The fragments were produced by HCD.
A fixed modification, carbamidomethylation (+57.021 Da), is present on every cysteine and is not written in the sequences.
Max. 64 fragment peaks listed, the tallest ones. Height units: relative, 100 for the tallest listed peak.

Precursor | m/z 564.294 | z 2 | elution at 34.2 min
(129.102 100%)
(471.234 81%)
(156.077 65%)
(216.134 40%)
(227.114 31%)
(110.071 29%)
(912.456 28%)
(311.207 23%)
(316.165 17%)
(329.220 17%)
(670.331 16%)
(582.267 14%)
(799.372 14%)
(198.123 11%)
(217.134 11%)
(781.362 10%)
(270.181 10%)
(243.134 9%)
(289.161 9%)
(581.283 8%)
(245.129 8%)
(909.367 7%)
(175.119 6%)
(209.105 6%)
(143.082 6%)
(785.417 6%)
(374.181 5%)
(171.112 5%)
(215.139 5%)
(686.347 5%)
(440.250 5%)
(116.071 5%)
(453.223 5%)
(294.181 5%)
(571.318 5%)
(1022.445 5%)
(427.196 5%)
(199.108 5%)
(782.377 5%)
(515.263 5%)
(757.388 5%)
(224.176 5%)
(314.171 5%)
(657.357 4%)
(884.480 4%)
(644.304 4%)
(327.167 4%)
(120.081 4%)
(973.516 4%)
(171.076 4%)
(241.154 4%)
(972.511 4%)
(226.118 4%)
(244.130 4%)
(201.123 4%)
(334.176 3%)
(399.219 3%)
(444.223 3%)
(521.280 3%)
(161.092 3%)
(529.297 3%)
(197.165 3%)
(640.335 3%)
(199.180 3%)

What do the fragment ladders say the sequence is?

Neutral mass 1126.573 Da (precursor m/z 564.294, 2+).

y ions in order from the C-terminus, measured from water plus a proton (19.018):
y1 156.077: +137.059 = H
y2 227.114: +71.037 = A
y3 374.181: +147.067 = F
y4 471.234: +97.053 = P
y6 670.331: +199.097 = a gap (could be A + Q, in either order)
y7 799.372: +129.041 = E
y8 912.456: +113.084 = L/I
Last y ion to MH+: 215.12 = a gap (could be K + S, in either order)

Start at 1.007 (a proton) and follow the b series from the N-terminus:
b2 216.134: +215.127 = a gap (could be K + S, in either order)
b3 329.220: +113.086 = L/I
b5 529.297: +200.077 = a gap (could be A + E, in either order)
b6 657.357: +128.060 = Q
b 972.511: +315.154 = residues left unassigned
Step from the final b ion to the whole peptide (MH+ - H2O): 137.06 = H

Given the precursor mass, the b ion at 529.297 and the y ion at 670.331 break bonds that are 71.04 apart: A

Result: <gap 215.127>LEAQPFAH, incomplete where a mass is shown. Any L could be I.

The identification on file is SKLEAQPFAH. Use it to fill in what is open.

215.127 = SK (calculated 215.127)
Total: 1126.577 Da calculated, 1126.573 Da from the precursor.

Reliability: near certain
Fragment annotation: imm H 110.071, imm F 120.081, y1 156.077, b2-H2O 198.123, b2-NH3 199.108, y2-H2O 209.105, internal LE-CO 215.139, b2 216.134, internal PF-CO 217.134, internal QP 226.118, y2 227.114, internal LE 243.134, internal PF 245.129, b3-H2O 311.207, internal LEA 314.171, internal PFA 316.165, b3 329.220, y3 374.181, b4-H2O 440.250, internal AQPF 444.223, y4-H2O 453.223, y4 471.234, b5 529.297, y5-NH3 582.267, b6-NH3 640.335, b6 657.357, y6 670.331, y7-H2O 781.362, y7 799.372, y8 912.456, b9 972.511, b9+i 973.516